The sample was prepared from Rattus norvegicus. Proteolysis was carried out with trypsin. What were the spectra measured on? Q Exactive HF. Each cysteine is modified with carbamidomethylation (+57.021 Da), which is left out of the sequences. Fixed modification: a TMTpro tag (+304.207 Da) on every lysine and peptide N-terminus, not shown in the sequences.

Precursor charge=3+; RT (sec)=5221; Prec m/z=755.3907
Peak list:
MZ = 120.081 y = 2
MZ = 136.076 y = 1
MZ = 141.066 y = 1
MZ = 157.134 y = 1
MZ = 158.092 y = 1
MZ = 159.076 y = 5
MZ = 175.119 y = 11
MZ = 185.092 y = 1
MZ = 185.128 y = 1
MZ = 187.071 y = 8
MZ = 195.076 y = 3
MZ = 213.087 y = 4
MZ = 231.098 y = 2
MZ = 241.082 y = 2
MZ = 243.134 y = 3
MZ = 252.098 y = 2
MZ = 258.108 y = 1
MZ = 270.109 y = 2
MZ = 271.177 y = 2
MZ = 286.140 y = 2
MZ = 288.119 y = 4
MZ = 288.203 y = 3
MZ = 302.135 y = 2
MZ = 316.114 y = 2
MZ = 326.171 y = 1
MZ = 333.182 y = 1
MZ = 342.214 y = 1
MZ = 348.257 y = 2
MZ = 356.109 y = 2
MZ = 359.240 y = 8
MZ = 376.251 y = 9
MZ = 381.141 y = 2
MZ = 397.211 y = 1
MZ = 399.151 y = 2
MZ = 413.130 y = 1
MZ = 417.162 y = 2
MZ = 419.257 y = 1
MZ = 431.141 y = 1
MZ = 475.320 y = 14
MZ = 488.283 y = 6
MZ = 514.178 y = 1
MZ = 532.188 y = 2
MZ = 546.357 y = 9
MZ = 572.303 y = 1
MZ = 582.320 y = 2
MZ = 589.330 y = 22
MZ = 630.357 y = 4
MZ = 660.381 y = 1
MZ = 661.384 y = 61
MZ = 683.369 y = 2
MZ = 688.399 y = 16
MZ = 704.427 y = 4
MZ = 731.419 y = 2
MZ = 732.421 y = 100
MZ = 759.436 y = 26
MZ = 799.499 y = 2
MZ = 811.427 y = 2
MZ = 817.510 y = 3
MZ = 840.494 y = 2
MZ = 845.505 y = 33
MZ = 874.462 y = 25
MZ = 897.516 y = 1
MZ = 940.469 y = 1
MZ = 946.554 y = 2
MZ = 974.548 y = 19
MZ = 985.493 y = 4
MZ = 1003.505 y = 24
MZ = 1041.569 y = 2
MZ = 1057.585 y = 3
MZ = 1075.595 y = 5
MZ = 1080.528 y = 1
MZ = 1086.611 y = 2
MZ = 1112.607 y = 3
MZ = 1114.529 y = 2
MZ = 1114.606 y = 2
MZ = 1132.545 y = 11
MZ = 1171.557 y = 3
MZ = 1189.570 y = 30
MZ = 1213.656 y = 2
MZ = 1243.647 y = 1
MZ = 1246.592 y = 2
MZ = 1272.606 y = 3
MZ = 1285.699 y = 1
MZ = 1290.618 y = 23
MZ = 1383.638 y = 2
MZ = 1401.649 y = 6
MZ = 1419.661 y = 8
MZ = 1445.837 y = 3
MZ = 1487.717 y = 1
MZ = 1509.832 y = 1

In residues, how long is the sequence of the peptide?
19 residues.

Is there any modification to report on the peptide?
No, nothing to report.

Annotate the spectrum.
y1 175.119
y2 288.203
y3 359.240
y4 488.283
y5 589.330
y6 688.399
y7 759.436
y8 874.462
y9 1003.505
y10 1132.545
y11 1189.570
y12 1290.618
y13 1419.661
b1 376.251
b2 475.320
b3 546.357
b4 661.384
b5 732.421
b6 845.505
b7 974.548
b8 1075.595
y1-17 158.092
y2-17 271.177
y3-17 342.214
y5-17 572.303
y9-18 985.493
y10-18 1114.529
y11-18 1171.557
y12-18 1272.606
y13-18 1401.649
b8-18 1057.585
b9-18 1114.606
b10-18 1243.647
b12-18 1487.717
a1 348.257
a5 704.427
a6 817.510
a7 946.554
internal TG-18 141.066
internal AL-28 157.134
internal TG 159.076
internal AL 185.128
internal AD 187.071
internal ET-18 213.087
internal ET 231.098
internal LE 243.134
internal ADA 258.108
internal ETG-18 270.109
internal VAD 286.140
internal ETG 288.119
internal TEA 302.135
internal GEE 316.114
internal ETGE 417.162
internal GEED 431.141

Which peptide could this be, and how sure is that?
{"AVADALETGEEDAVTEALR": "confident, 99%"}

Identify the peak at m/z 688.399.
Ion: y6. m/z: 688.399. Corresponds to the last 6 residues (VTEALR), charge 1+.